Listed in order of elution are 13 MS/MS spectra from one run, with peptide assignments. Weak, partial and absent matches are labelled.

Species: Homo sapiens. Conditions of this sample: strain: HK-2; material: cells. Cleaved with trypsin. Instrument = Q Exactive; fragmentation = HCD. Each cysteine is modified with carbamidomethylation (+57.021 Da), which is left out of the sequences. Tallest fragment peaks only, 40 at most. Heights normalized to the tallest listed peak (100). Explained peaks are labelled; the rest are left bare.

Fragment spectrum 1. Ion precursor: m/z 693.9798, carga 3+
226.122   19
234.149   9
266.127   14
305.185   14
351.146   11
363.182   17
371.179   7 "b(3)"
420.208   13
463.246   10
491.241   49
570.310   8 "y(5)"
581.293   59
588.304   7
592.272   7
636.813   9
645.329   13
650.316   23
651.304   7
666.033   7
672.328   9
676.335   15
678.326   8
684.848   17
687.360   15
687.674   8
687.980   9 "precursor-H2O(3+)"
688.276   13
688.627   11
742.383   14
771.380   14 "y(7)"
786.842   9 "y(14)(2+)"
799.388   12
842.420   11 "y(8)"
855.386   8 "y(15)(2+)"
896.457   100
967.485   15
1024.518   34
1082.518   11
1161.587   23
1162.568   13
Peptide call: CPLHSCVSCHASNPSNPR (0.90)

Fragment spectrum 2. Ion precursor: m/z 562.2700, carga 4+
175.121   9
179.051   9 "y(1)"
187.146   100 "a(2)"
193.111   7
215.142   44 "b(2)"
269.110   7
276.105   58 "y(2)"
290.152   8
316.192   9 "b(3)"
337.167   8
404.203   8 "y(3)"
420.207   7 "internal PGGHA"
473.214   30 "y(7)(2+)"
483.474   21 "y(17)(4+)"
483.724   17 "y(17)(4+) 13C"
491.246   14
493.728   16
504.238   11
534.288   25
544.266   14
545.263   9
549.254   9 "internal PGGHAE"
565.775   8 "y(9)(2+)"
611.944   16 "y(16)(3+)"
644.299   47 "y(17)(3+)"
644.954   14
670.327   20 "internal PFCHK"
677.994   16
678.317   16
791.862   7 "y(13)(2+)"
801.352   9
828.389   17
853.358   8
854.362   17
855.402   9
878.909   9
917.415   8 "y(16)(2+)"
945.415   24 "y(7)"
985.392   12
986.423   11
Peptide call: TLTPGGHAEHDGKPFCHKPC (0.90)

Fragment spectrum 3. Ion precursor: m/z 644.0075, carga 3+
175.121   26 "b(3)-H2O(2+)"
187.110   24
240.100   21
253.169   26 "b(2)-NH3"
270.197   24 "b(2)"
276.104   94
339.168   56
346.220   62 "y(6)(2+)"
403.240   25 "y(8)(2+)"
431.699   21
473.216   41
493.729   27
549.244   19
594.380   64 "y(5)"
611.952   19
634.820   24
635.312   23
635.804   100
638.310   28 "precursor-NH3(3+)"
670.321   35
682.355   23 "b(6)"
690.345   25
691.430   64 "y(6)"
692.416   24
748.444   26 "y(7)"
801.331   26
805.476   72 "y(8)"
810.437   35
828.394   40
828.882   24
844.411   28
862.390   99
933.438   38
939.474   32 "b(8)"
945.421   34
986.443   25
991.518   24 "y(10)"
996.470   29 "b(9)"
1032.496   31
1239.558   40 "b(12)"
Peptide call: LRPEGEQEGEGGPPPRPK (0.90)

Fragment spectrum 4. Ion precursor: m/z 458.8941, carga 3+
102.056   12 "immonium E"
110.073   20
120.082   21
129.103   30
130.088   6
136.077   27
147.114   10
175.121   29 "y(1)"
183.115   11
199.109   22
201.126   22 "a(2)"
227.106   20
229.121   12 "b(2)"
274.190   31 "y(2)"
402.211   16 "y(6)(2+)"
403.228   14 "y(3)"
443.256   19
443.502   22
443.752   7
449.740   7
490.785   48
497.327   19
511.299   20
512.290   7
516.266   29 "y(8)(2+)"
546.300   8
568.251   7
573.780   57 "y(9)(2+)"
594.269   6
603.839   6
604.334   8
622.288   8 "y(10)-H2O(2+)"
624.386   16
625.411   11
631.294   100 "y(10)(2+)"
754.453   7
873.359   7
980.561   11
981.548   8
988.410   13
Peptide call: LDDLDREDEVR (0.99)

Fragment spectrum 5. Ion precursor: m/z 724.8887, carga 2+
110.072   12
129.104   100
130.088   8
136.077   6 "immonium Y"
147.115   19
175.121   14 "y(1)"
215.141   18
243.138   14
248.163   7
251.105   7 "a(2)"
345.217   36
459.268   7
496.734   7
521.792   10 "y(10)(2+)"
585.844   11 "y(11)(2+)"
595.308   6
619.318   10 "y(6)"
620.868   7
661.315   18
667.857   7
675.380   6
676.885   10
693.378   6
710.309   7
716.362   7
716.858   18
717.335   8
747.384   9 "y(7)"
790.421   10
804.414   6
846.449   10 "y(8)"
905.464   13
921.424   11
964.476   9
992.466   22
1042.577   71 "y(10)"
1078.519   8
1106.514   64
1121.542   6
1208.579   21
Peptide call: N[+0.9840]YKPVVQTTGNAR (0.95)

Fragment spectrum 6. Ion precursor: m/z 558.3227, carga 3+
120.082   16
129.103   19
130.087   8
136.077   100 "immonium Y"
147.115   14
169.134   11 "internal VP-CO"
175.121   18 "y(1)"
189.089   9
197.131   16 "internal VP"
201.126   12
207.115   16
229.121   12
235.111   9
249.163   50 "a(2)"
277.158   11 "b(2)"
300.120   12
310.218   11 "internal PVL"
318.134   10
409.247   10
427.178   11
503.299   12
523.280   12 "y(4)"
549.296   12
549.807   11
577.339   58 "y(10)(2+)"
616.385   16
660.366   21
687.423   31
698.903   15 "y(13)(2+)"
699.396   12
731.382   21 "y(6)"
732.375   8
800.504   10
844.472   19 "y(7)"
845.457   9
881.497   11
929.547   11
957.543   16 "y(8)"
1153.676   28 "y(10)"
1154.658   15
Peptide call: LYGSVPVLLAHNPHR (0.90)

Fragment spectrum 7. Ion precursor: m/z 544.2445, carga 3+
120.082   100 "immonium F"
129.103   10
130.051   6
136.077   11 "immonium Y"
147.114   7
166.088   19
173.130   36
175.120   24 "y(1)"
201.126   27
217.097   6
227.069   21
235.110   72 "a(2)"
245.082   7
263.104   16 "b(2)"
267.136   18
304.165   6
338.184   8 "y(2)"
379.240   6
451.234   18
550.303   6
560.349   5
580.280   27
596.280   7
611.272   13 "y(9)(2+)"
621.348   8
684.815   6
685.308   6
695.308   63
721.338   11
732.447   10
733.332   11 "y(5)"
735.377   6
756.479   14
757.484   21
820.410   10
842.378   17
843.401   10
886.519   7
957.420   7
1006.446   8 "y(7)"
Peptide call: DFFSQCLHEEYR (0.95)

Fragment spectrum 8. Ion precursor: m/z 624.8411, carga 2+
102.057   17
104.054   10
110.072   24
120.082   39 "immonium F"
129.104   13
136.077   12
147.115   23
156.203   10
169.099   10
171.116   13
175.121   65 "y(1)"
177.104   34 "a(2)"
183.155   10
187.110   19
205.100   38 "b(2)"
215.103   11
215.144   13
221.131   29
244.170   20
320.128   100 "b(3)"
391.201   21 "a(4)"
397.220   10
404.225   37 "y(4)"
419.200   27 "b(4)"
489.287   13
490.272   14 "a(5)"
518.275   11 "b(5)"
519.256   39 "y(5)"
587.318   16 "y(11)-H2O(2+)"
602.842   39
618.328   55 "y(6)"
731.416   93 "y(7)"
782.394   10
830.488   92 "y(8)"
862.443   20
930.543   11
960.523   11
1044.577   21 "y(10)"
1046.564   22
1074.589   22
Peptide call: GFDVVLVDTAGR (0.99)

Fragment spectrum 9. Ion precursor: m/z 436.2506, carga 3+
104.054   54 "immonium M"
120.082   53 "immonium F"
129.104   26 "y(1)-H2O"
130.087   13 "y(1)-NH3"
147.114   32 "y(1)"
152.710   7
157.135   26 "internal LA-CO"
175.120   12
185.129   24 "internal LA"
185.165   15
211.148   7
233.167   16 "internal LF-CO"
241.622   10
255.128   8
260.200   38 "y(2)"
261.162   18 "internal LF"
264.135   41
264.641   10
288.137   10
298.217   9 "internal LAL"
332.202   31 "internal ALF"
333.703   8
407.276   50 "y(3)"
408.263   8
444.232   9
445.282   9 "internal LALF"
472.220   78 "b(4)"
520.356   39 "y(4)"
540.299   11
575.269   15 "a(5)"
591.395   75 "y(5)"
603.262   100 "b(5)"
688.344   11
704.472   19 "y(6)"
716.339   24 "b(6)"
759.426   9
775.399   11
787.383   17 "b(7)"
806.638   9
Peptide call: GREEMLALFLK (0.99)

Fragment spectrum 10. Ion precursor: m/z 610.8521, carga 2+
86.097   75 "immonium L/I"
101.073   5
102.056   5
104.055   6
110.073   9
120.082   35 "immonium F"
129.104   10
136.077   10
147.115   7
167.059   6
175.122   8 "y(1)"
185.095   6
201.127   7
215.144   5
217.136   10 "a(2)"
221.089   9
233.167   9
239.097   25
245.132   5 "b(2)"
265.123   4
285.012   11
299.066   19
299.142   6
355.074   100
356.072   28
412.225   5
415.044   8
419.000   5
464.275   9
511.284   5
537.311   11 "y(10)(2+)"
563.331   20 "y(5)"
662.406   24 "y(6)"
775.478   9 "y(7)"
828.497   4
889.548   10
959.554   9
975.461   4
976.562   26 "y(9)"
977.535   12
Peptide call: FPSNLVVAAFR (0.99)

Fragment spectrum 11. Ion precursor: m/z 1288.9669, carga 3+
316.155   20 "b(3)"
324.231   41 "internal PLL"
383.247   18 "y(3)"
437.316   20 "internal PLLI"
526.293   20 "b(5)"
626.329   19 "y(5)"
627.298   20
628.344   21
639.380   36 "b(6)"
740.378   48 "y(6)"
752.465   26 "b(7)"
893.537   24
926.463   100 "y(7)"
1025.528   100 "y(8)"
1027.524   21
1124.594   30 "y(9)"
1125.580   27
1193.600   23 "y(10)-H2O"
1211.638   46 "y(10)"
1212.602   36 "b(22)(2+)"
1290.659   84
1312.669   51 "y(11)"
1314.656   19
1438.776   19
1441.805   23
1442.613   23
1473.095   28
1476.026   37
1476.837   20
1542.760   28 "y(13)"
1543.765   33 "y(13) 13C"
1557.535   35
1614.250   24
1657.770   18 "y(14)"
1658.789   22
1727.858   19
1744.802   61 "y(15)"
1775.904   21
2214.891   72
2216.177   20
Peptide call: SVEPLLIYPTHYTGDDGYVSDTETSVVWNNEHVK (0.90)

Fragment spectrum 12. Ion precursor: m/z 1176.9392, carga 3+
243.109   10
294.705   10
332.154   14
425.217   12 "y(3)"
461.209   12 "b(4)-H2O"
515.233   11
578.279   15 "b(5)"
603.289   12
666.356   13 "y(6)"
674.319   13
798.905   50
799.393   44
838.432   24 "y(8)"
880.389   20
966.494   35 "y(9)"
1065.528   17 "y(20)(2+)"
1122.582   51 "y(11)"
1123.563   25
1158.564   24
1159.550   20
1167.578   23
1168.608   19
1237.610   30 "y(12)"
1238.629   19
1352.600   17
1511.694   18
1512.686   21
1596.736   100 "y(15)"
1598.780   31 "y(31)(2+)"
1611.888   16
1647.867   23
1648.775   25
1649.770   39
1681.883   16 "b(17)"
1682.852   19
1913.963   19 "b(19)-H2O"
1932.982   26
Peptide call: TETFVLSANLHGGALVASYPFDN[+0.9840]GVQATGALYSR with an M+1 precursor (0.90)

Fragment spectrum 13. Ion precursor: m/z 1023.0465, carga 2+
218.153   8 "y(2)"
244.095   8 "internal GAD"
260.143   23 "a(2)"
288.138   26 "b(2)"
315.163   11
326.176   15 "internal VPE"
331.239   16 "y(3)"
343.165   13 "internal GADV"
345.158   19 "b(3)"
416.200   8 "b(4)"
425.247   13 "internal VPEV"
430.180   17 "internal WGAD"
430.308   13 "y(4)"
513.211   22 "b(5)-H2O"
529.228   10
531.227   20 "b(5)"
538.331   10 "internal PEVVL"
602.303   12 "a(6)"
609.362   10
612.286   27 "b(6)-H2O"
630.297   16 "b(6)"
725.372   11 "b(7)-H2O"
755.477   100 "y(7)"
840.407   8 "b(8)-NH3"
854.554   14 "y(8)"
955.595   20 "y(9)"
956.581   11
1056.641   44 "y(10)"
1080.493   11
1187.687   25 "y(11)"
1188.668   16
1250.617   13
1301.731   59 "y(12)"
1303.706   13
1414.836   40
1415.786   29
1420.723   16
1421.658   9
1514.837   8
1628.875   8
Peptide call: TWGADVINMTTVPEVVLAK with an M+1 precursor (0.70) or TWGADVIN[+0.9840]MTTVPEVVLAK (0.15)
The extra dalton could be deamidation or an isotope peak.